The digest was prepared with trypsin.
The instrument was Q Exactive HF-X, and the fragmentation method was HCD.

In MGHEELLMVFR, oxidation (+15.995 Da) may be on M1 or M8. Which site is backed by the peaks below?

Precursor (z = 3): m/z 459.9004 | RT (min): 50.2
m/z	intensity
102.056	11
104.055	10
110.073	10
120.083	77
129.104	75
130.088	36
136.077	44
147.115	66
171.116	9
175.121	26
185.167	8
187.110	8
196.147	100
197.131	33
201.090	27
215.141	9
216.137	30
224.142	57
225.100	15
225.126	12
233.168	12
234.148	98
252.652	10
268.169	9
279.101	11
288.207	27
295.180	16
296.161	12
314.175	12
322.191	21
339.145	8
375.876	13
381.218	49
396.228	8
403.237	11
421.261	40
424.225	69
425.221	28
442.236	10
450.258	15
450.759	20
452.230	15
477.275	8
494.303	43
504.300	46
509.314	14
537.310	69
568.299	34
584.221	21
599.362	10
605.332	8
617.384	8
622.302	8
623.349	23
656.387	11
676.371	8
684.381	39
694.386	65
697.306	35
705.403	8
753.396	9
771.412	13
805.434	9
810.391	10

The peptide is MGHEELLM(ox)VFR, with the modification on M8. The fragment evidence, y4 at 568.299, b5 at 584.221 and b6 at 697.306, agrees with M8 but not with M1.

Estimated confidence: 0.99
Peak identities:
immonium E	102.056
immonium M	104.055
immonium H	110.073
immonium F	120.083
y1	175.121
y2	322.191
y3	421.261
y4-CH4SO	504.300
y4	568.299
b5	584.221
y5-CH4SO	617.384
b6	697.306
b7	810.391